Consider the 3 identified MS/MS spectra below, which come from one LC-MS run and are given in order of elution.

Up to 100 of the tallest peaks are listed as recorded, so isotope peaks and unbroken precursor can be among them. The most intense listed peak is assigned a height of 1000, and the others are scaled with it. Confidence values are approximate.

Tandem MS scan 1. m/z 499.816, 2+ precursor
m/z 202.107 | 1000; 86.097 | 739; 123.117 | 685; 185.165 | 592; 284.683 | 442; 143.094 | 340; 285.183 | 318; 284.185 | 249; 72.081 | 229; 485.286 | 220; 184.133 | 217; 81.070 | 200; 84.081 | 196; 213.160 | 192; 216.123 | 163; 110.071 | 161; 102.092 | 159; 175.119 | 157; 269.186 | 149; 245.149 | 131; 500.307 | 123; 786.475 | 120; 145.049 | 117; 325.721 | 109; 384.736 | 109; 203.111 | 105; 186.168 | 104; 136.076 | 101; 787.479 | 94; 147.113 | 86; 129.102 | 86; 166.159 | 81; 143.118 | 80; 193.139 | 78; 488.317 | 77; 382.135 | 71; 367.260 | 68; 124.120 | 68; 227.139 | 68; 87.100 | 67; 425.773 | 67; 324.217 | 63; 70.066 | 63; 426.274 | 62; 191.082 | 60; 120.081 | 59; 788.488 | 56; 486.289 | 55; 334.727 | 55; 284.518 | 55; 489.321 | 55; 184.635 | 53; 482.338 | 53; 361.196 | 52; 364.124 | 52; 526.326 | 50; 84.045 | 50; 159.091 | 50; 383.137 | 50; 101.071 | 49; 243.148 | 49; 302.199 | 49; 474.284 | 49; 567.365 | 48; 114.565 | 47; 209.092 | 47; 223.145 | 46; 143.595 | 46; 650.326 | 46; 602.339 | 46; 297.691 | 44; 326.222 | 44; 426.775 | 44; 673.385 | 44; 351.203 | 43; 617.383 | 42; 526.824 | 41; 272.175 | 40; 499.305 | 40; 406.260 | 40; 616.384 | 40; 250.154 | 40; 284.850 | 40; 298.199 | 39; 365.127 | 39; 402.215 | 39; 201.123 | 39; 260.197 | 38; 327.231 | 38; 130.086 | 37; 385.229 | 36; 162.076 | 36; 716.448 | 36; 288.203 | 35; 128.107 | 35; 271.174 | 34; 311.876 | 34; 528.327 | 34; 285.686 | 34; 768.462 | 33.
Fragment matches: 147.113 y1+ +K, 260.197 y2+ +L, 673.385 y6+, 786.475 y7+ +L, 213.160 b2+ +VI, 129.102 y1-H2O+, 130.086 y1-NH3+, 271.174 y5-H2O++, 768.462 y7-H2O+, 384.736 y7-H2O++, 385.229 y7-NH3++, 185.165 a2+, 72.081 imm V, 84.045 imm E-H2O, 84.081 imm K-NH3, 86.097 imm L/I, 87.100 imm L/I M+1, 186.168 a2+ M+1, 787.479 y7+ M+1, 788.488 y7+ M+2
Putative peptide: VILNVEALK [99%]
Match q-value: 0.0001

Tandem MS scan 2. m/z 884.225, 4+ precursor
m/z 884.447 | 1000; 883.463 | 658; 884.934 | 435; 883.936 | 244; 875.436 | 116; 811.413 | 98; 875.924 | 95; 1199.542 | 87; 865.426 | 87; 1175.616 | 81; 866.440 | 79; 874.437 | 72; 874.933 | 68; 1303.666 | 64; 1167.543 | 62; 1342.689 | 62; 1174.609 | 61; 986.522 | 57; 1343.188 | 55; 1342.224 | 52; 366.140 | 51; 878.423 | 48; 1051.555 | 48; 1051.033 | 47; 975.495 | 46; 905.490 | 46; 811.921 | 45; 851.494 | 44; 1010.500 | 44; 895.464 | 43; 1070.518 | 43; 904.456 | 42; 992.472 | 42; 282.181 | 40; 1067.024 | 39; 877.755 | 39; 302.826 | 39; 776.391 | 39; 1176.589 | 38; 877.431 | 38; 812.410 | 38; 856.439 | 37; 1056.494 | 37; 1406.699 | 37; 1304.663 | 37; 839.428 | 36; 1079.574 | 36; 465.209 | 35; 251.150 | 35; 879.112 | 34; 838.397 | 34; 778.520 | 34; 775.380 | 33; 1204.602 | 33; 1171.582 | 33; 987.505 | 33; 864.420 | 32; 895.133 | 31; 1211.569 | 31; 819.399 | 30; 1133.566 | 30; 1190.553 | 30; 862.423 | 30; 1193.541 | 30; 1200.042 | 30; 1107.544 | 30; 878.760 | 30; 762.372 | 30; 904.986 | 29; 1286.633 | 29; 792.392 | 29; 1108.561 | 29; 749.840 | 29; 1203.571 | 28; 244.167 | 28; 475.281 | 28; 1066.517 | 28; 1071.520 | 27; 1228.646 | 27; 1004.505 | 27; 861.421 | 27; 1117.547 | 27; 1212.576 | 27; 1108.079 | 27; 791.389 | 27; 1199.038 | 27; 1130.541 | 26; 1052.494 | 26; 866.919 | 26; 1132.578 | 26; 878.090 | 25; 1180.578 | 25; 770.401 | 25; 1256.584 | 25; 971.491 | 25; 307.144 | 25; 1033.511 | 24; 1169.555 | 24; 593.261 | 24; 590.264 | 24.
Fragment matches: 475.281 y4+, 904.986 y16++, 986.522 y17++ +Y, 1051.033 y18++ +E, 1342.224 y23++, 895.133 y23+++, 971.491 y25+++ +TQ, 1108.561 y29+++, 282.181 b3+ +IPA, 851.494 b8+, 1079.574 b10+ +PM, 895.464 y23+++ M+1, 905.490 y16++ M+1
Putative peptide: IPALLNTQPMLQLEYTATDRHPQALKDVQTK [90%]
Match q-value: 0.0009

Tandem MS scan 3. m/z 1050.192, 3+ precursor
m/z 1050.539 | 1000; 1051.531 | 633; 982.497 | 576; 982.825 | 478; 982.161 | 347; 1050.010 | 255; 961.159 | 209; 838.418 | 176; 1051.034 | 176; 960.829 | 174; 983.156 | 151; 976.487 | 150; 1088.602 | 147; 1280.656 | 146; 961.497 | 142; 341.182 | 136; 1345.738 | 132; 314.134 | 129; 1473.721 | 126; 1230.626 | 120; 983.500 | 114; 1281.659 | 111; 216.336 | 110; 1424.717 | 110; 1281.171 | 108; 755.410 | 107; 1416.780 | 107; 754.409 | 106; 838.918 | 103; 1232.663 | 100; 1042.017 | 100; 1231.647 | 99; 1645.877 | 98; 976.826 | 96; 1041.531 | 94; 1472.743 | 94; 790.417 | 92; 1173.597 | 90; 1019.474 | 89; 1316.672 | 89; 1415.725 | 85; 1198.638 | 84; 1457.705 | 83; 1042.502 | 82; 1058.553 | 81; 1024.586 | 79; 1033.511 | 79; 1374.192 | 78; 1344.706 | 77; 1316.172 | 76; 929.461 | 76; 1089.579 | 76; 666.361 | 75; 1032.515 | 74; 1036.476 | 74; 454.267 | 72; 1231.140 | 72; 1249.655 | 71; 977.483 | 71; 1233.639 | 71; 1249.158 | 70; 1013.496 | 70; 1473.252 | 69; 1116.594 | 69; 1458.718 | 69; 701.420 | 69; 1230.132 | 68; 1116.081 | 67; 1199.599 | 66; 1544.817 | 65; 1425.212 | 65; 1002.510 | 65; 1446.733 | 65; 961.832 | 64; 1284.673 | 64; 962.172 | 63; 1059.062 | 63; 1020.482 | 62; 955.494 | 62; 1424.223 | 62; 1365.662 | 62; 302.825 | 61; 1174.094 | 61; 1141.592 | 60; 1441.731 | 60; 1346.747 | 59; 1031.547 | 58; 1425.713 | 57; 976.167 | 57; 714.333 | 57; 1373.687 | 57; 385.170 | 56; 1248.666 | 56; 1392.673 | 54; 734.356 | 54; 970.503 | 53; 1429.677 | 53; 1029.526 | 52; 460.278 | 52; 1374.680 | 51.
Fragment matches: 790.417 y6+, 1031.547 y8+ +QI, 1088.602 y9+ +G, 666.361 y11++ +DK, 1446.733 y12+ +D, 1058.553 y17++, 1116.081 y18++ +D, 1173.597 y19++ +D, 1230.132 y20++ +L, 1280.656 y21++ +T, 1316.172 y22++ +A, 1373.687 y23++ +D, 1424.223 y24++ +T, 1472.743 y25++ +P, 982.161 y25+++, 1024.586 y9-CH4SO+, 929.461 y15-NH3++, 1141.592 y19-CH4SO++, 1415.725 y24-NH3++, 314.134 int. PTD, 385.170 int. PTDA, 982.497 y25+++ M+1, 982.825 y25+++ M+2, 983.156 y25+++ M+3, 1059.062 y17++ M+1, 1174.094 y19++ M+1, 1230.626 y20++ M+1, 1316.672 y22++ M+1, 1374.192 y23++ M+1, 1424.717 y24++ M+1, 1425.212 y24++ M+2, 1425.713 y24++ M+3, 1473.252 y25++ M+1
Putative peptide: GFPTDATLDDIKEWLDDKGQILNIQM(ox)R [99%]
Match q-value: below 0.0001

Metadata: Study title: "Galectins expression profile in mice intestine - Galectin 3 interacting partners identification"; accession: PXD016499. The analysed material came from Mus musculus. The sample: strain: C57BL/6; material: jejunum enterocytes. Protein digestion was performed with trypsin. Fragmentation method: HCD.